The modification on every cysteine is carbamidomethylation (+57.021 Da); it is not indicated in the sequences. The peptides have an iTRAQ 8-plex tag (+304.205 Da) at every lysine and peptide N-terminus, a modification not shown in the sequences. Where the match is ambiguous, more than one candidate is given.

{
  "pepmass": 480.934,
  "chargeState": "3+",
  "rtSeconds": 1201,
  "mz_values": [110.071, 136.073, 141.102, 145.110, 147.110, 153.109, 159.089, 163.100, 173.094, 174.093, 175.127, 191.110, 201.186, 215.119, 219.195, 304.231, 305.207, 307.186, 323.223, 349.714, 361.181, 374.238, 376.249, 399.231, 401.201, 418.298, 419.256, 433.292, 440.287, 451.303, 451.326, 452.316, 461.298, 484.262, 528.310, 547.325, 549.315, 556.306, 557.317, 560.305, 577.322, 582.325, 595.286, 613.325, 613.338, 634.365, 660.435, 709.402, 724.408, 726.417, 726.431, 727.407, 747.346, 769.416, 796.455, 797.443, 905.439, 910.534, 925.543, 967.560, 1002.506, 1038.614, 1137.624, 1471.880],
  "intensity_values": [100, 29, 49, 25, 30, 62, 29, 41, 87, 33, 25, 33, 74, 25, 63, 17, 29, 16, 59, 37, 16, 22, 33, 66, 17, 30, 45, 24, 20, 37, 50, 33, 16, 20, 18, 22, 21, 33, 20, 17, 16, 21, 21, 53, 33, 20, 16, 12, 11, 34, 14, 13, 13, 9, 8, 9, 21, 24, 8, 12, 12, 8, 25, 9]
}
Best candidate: NHGIALGSTLPG
Conf.: 0.99
Theoretical neutral mass: 1439.8039 Da
Share of listed intensity explained: 27%
Observed mass: 1439.780 Da
Residues the ladder does not order: S8-L10, P11-G12
Matched peaks:
ion	m/z
y2	173.094
b1	419.256
b2	556.306
b3	613.338
b4	726.417
b5	797.443
b5(2+)	399.231
b6	910.534
b7	967.560
b4-17	709.402
b9-18	1137.624
a2	528.310
Imm-H	110.071

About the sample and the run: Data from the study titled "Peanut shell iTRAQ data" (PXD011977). Sample from Arachis hypogaea. Sample details: run type: fraction series; material: shell; extract: high-pH reversed-phase peptide fraction; itraq channels: mixed treatment conditions. The proteins underwent trypsin digestion. What were the spectra measured on? TripleTOF 5600.